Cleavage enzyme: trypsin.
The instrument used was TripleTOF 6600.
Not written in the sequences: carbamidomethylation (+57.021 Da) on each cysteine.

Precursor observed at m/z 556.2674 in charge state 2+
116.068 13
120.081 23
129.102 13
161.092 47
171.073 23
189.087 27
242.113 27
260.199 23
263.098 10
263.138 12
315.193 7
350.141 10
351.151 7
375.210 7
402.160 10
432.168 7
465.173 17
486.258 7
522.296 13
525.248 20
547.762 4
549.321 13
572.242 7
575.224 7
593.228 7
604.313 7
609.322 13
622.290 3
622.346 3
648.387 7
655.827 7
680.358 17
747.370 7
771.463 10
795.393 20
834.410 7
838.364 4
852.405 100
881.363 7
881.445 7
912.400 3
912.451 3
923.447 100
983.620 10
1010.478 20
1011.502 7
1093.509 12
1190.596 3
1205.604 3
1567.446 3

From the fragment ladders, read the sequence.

A precursor at m/z 556.2674 with charge 2+ means a neutral mass of 1110.520 Da.

We read the y series from the C-terminus, starting from water plus a proton (19.018):
y2 260.199: +241.181 = a gap, perhaps K + L/I
y4 522.296: +262.097 = a gap, perhaps D + F, or M + M
y5 609.322: +87.026 = S
y6 680.358: +71.036 = A
y7 795.393: +115.035 = D
y8 852.405: +57.012 = G
y9 923.447: +71.042 = A
y10 1010.478: +87.031 = S
What remains between the final y ion and the whole peptide (MH+)? 101.05 = T

For the b series, read from the N-terminus and start from a proton (1.007):
b2 189.087: +188.080 = a gap, perhaps G + M, or S + T
b? 432.168: +243.081 = a gap, perhaps D + Q, or E + N, or G + W

Result: TSAGDAS<262.097><241.181>, incomplete where a mass is shown.

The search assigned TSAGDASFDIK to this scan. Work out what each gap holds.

262.097 Da is FD, whose residues add up to 262.095.
241.181 Da is IK, whose residues add up to 241.179.
Calculated mass 1110.519 Da; observed 1110.520 Da.

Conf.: firm, 99%
Assigned peaks: 120.08 -> immonium F | 129.10 -> y1-H2O | 161.09 -> a2 | 189.09 -> b2 | 242.11 -> b3-H2O | 260.20 -> y2 | 432.17 -> b5 | 522.30 -> y4 | 547.76 -> precursor-NH3^2 | 572.24 -> b7-H2O | 609.32 -> y5 | 680.36 -> y6 | 795.39 -> y7 | 834.41 -> y8-H2O | 852.41 -> y8 | 923.45 -> y9 | 1010.48 -> y10